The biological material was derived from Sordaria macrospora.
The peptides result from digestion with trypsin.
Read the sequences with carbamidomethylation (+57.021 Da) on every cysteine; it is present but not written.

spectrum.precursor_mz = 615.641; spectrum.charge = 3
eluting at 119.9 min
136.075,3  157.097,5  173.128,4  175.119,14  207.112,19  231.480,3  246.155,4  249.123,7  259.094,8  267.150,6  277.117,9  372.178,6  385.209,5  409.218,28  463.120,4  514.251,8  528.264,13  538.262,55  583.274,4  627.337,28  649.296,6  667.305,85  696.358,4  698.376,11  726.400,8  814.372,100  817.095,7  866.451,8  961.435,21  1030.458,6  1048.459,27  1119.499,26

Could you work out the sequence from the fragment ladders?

Charge 3+ and m/z 615.641 put the neutral mass of the precursor at 1843.901 Da.

In the y series, reading runs from the C-terminus and begins at water plus a proton (19.018):
y1 175.119: +156.101 = R
y2 246.155: +71.036 = A
y3 409.218: +163.063 = Y
y4 538.262: +129.044 = E
y5 667.305: +129.043 = E
y6 814.372: +147.067 = F
y7 961.435: +147.063 = F
y8 1048.459: +87.024 = S
y9 1119.499: +71.040 = A
Remainder from the last y ion to MH+: 725.41 = a gap (residues unknown)

b ions read from the N-terminal end; the starting point is a proton (1.007):
b? 157.097: +156.090 = a gap that may be R, or G + V (this step gives no order)
b? 385.209: +228.112 = a gap that may be D + L/I, or E + V, or M + P (this step gives no order)
b? 514.251: +129.042 = E
b? 627.337: +113.086 = L/I
b? 726.400: +99.063 = V

Putting the steps together: (156.090 Da)(228.112 Da)ELVASFFEEYAR. This is not a full sequence. I and L are not distinguished.

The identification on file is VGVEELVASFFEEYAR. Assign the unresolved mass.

The gap of 156.090 is VG, calculated 156.090.
The gap of 228.112 is VE, calculated 228.111.
Its calculated mass is 1843.899 Da, and the precursor gives 1843.901.

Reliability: almost certain
Annotated peaks: y1 (175.119), y2 (246.155), y3 (409.218), y4 (538.262), y5 (667.305), y6 (814.372), y7 (961.435), y8 (1048.459), y9 (1119.499), b2 (157.097), b4 (385.209), b5 (514.251), b6 (627.337), b7 (726.400), y5-H2O (649.296), y8-H2O (1030.458), b9-H2O (866.451), int FE-CO (249.123), int EE (259.094), int FE (277.117), int EEL (372.178), Imm-Y (136.075)